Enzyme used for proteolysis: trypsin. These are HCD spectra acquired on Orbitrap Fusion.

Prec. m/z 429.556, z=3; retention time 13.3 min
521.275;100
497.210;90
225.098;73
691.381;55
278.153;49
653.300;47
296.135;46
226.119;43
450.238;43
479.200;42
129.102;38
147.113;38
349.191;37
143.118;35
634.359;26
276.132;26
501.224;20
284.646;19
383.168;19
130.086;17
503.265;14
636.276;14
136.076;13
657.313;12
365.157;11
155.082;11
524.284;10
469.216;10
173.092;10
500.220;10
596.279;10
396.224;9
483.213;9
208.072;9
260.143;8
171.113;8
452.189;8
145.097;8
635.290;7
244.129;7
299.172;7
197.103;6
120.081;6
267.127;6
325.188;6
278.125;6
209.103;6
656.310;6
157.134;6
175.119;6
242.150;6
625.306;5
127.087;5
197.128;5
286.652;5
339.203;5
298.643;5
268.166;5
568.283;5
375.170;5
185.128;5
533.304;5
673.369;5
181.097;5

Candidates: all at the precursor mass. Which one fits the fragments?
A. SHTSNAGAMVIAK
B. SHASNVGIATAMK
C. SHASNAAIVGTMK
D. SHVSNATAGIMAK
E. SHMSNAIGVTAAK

B (SHASNVGIATAMK). Ion matches (b and y): 2 for A, 14 for B, 6 for C, 6 for D and 3 for E.

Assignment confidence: 0.99
Peak labels: 129.102 -> y1-H2O, 130.086 -> y1-NH3, 143.118 -> int. GI-CO, 145.097 -> int. AT-CO, 147.113 -> y1, 155.082 -> int. AT-H2O, 157.134 -> int. IA-CO, 171.113 -> int. GI, 173.092 -> int. AT, 185.128 -> int. IA, 197.103 -> a2, 209.103 -> int. HA, 225.098 -> b2, 226.119 -> int. ATA-H2O, 242.150 -> int. GIA, 244.129 -> int. ATA, 260.143 -> y2-H2O, 278.125 -> b3-H2O, 278.153 -> y2, 296.135 -> b3, 298.643 -> b6^2, 349.191 -> y3, 365.157 -> b4-H2O, 375.170 -> int. ATAM, 383.168 -> b4, 450.238 -> y4, 469.216 -> a5, 479.200 -> b5-H2O, 497.210 -> b5, 503.265 -> y5-H2O, 521.275 -> y5, 568.283 -> a6, 596.279 -> b6, 625.306 -> a7, 634.359 -> y6, 635.290 -> b7-H2O, 636.276 -> b7-NH3, 653.300 -> b7, 673.369 -> y7-H2O, 691.381 -> y7